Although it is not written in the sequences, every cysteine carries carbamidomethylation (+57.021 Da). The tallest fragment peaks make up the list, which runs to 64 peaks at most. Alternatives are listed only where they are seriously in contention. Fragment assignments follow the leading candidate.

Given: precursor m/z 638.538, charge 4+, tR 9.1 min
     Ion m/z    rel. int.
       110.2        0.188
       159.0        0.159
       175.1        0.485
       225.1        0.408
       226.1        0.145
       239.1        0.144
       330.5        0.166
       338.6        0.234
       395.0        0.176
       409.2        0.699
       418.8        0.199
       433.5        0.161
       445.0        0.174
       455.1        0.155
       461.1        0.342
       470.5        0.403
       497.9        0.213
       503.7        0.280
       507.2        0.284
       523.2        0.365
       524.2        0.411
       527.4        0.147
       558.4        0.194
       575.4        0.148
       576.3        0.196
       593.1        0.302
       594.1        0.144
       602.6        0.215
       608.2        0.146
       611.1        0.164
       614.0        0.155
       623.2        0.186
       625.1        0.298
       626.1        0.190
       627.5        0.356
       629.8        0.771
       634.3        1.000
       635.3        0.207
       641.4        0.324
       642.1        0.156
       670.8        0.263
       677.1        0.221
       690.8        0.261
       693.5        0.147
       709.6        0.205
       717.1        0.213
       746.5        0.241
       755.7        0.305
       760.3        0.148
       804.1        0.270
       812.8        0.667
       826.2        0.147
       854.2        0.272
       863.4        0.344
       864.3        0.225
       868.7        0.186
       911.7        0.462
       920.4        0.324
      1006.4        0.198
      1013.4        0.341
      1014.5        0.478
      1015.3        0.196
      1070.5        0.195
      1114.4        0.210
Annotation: {"175.1": "y1 +R", "409.2": "y3 +PH", "523.2": "y4 +N", "1013.4": "y8", "1114.4": "y9 +T", "690.8": "y11++ +EH", "461.1": "y11+++", "755.7": "y12++ +E", "812.8": "y13++ +D", "863.4": "y14++ +T", "920.4": "y15++ +N", "614.0": "y15+++", "1014.5": "y17++ +ST", "225.1": "b2 +HS", "395.0": "b4 +VA", "524.2": "b5 +E", "611.1": "b6 +S", "826.2": "b8 +TN", "746.5": "y12-H2O++", "634.3": "prec-H2O++++"}
Putative peptide: HSVAESTNTDEEHTPQQHNPHR
Estimated confidence: 0.99
Mods: none
Elemental formula: C103H155N37O40
Calculated monoisotopic mass: 2550.1232 Da
Intensity explained: 43%

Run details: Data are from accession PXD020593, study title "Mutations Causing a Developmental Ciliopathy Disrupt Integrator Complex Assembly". The study covers Drosophila melanogaster and Homo sapiens. Experimental condition: strain: S2. Peptides were produced with trypsin as the protease. Which instrument? Orbitrap Fusion. The fragment scans are low resolution (about ±0.5 m/z).